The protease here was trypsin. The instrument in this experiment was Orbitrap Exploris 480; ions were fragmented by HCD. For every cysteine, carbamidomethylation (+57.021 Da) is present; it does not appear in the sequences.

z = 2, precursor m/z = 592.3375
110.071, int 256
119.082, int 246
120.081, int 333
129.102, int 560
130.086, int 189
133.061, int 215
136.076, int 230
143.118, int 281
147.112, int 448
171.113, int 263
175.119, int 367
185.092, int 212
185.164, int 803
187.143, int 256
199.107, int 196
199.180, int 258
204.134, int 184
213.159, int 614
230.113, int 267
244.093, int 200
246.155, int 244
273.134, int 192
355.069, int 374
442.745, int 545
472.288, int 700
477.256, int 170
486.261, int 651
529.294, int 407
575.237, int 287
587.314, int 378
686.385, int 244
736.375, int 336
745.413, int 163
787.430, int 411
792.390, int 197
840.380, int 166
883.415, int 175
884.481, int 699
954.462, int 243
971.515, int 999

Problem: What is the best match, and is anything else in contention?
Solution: LVSPTVDPVTR, probability 99%

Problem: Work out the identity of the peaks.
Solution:
int(PT-CO)	171.113
y(1)	175.119
int(SP)	185.092
a(2)	185.164
int(PT)	199.107
b(2)	213.159
y(8) 2+	442.745
y(4)	472.288
y(9)-H2O 2+	477.256
y(9) 2+	486.261
y(5)	587.314
y(6)	686.385
y(7)	787.430
y(8)	884.481
y(9)	971.515

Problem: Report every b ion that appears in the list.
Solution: b2.

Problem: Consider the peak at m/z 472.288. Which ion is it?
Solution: The peak at m/z 472.288 comes from y(4), that is, the last 4 residues (PVTR), charge 1+.

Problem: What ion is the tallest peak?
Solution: Ion: y(9). m/z: 971.515. Corresponds to the last 9 residues (SPTVDPVTR), charge 1+.